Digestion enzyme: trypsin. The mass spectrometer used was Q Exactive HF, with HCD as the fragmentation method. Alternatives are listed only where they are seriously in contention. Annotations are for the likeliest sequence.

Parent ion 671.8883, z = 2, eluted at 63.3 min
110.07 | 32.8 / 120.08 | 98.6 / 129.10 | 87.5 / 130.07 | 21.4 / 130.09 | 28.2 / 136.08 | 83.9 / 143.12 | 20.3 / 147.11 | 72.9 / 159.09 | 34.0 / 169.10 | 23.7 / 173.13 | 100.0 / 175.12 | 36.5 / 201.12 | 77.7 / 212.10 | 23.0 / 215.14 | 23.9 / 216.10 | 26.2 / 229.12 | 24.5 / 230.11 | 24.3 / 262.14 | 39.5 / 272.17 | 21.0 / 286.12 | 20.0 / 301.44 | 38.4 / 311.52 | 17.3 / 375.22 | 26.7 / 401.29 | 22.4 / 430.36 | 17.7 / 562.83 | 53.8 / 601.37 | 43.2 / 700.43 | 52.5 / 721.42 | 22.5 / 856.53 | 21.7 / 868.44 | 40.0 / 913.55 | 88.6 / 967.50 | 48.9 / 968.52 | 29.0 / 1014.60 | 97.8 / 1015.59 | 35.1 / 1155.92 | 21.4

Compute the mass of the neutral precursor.
1341.762 Da [(m/z − 1.00728) × 2].

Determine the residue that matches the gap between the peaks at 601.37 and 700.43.
Difference 99.06, in line with valine (V) (residue mass 99.07).

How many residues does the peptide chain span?
The peptide has 13 residues.

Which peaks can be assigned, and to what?
175.12 → y1
401.29 → y3
601.37 → y5
700.43 → y6
856.53 → y8
913.55 → y9
1014.60 → y10
201.12 → b2
562.83 → y11-H2O(2+)
173.13 → a2
216.10 → internal TGG

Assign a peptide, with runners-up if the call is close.
SIQTGGVVAEIIR [99%]

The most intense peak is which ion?
Identity of m/z 173.13: a2 - the first 2 residues (SI), charge 1+, minus CO.

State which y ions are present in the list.
y1, y3, y5, y6, y8, y9 and y10.

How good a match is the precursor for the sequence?
The theoretical value, m/z 671.8881, yields a relative error of +0.3 ppm.

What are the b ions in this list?
b2.